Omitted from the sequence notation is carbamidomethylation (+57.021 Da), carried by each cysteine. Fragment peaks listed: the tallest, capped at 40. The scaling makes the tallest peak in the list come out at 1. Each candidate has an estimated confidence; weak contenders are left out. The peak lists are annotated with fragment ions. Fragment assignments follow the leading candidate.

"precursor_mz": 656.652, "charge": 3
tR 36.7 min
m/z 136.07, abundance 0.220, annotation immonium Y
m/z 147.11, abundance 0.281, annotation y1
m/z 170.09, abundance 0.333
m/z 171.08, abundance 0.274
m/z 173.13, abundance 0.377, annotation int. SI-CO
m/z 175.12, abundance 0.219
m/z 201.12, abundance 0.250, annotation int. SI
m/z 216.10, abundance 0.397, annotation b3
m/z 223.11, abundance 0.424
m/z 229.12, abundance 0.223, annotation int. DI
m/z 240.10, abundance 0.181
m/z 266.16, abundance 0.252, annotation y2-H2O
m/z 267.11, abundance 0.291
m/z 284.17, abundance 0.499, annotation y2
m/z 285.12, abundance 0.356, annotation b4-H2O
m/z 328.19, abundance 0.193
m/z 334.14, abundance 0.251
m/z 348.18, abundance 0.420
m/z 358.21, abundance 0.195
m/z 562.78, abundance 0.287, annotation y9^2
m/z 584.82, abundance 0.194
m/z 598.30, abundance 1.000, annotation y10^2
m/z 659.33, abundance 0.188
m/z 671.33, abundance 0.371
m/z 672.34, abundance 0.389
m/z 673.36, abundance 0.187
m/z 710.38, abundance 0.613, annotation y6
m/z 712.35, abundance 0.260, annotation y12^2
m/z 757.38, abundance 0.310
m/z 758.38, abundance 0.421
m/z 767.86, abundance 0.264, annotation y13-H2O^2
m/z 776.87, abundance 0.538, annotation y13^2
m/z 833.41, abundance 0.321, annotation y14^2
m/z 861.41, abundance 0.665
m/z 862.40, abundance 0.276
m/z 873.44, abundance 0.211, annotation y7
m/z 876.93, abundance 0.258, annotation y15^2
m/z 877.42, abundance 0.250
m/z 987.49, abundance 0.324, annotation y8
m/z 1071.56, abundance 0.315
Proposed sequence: GGTSIEDIAHNYPESIHK, very strong
Mods: none
Chemical formula: C85H130N24O30
Share of listed intensity explained: 52%
Bond coverage: 11 of 17

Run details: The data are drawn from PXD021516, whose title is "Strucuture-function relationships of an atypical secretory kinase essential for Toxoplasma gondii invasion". Sample species: Toxoplasma gondii GT1. Proteins were subjected to digestion with trypsin. Mass spectrometer used: Q Exactive Plus.